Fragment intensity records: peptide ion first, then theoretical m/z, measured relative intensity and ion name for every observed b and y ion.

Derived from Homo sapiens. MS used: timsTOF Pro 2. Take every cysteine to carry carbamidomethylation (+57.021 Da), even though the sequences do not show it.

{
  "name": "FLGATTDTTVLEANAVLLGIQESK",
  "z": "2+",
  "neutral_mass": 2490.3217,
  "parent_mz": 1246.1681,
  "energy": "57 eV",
  "Mz": [363.187,389.218,491.246,591.314,604.330,661.352,706.341,774.436,807.388,887.520,908.436,986.588,1007.504,1057.625,1171.668,1242.705,1249.631,1484.832,1684.948],
  "i": [42,48,36,44,45,54,26,100,47,58,18,41,31,23,21,18,22,12,38],
  "label": ["y3","b4","y4","b6","y5","y6","b7","y7","b8","y8","b9","y9","b10","y10","y11","y12","b12","y14","y16"]
}

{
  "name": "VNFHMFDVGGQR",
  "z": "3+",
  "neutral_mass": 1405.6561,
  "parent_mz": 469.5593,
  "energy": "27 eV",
  "Mz": [360.199,361.187,417.220,446.195,498.246,516.289,523.745,524.239,597.280,629.286,631.316,654.301,778.384,891.382,909.425,1046.484],
  "i": [38,24,100,49,36,56,39,11,44,15,24,29,25,25,57,16],
  "label": ["y3","b3","y4","b7++","b4","y5","y9++","b9++","y10++","b5","y6","y11++","y7","b7","y8","y9"]
}

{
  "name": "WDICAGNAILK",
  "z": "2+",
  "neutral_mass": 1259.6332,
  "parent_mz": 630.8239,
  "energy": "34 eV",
  "Mz": [260.197,302.114,373.281,415.198,558.361,615.382,646.265,686.420,703.287,817.330,846.450,888.367,959.534,1074.561,1114.535],
  "i": [26,58,26,32,28,31,28,96,23,16,100,20,76,33,3],
  "label": ["y2","b2","y3","b3","y5","y6","b5","y7","b6","b7","y8","b8","y9","y10","b10"]
}

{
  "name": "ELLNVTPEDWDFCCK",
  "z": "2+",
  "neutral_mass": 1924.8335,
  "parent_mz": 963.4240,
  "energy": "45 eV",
  "Mz": [467.174,470.261,569.329,614.242,670.377,729.269,915.349,1030.376,1159.418,1256.471,1357.519],
  "i": [73,100,79,45,52,76,36,39,33,64,21],
  "label": ["y3","b4","b5","y4","b6","y5","y6","y7","y8","y9","y10"]
}

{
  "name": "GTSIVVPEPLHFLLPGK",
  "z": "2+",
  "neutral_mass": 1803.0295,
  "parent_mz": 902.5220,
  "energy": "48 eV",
  "Mz": [301.187,359.193,414.271,458.261,557.329,811.482,1021.619,1150.662,1247.715,1390.773,1445.851],
  "i": [35,100,27,34,30,47,21,14,25,28,15],
  "label": ["y3","b4","y4","b5","b6","y7","y9","y10","y11","b13","y13"]
}

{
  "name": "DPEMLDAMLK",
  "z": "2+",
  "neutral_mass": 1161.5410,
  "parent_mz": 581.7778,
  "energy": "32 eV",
  "Mz": [391.237,462.274,577.301,586.254,690.385,821.426,950.469,1047.521],
  "i": [66,84,100,47,52,54,81,36],
  "label": ["y3","y4","y5","b5","y6","y7","y8","y9"]
}

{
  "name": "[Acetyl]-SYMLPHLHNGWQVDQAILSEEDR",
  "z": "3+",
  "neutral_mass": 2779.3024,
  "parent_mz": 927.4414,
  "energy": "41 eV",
  "Mz": [290.146,293.113,424.154,537.238,548.231,568.271,635.263,689.822,748.347,753.851,771.349,803.385,860.899,861.431,880.416,884.433,924.928,932.468,948.945,960.447,1016.989,1060.527,1122.543,1135.535,1175.554,1192.557,1274.622,1378.636,1402.681],
  "i": [46,100,44,37,44,49,40,44,58,17,45,49,50,28,10,24,29,65,62,63,37,34,44,8,50,37,24,28,63],
  "label": ["y2","b2","b3","b4","y4","b9++","y5","b11++","y6","b12++","b6","b13++","b14++","y7","y15++","b7","b15++","y8","y16++","b16++","b17++","y9","y19++","b9","y10","b10","y11","b11","y12"]
}

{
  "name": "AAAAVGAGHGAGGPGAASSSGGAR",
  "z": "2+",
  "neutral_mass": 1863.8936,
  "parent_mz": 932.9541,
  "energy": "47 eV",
  "Mz": [285.156,360.199,384.224,621.295,692.332,706.363,763.369,834.422,917.444,948.465,974.465,1031.486,1159.545,1296.604,1353.625,1481.684],
  "i": [50,63,53,29,82,43,50,100,77,77,38,48,40,21,33,34],
  "label": ["b4","y4","b5","y7","y8","b9","y9","b11","y11","b13","y12","y13","y15","y16","y17","y19"]
}

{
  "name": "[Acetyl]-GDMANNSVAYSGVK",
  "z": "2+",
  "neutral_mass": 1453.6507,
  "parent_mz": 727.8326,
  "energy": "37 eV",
  "Mz": [303.203,346.107,390.235,417.144,553.298,624.335,645.230,723.404,732.262,810.436,902.367,924.479,1038.521,1109.559],
  "i": [100,53,87,54,67,75,74,52,50,58,76,73,72,51],
  "label": ["y3","b3","y4","b4","y5","y6","b6","y7","b7","y8","b9","y9","y10","y11"]
}

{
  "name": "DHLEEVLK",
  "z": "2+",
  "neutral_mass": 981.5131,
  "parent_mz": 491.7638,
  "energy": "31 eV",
  "Mz": [253.093,359.265,366.177,488.308,495.220,617.350,624.262,723.331,730.435],
  "i": [63,39,49,34,100,58,49,21,21],
  "label": ["b2","y3","b3","y4","b4","y5","b5","b6","y6"]
}

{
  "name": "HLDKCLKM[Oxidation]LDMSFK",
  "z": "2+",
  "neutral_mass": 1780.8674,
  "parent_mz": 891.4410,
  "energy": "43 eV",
  "Mz": [251.150,366.177,512.254,627.281,654.303,740.365,895.482,1042.517,1155.601,1270.628,1288.610,1531.732,1644.816],
  "i": [64,35,62,100,63,86,11,71,59,92,4,51,8],
  "label": ["b2","b3","y4","y5","b5","y6","b7","b8","b9","b10","y10","y12","y13"]
}

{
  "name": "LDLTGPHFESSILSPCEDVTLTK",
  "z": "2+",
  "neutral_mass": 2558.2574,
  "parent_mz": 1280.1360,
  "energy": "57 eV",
  "Mz": [462.292,561.361,734.383,881.452,1010.494,1062.514,1410.726],
  "i": [100,57,54,60,44,31,21],
  "label": ["y4","y5","b7","b8","b9","y9","b13"]
}

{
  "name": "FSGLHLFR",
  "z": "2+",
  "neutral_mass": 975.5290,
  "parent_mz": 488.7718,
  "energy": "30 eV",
  "Mz": [322.187,435.271,542.272,572.330,655.356,685.414,742.436,829.468],
  "i": [68,62,45,100,38,30,98,61],
  "label": ["y2","y3","b5","y4","b6","y5","y6","y7"]
}

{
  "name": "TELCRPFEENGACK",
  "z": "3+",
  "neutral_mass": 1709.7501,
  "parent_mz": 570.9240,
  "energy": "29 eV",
  "Mz": [435.202,660.313,684.295,740.837,807.330,904.435],
  "i": [87,100,98,94,74,37],
  "label": ["y4","b5","y11++","y12++","y7","b7"]
}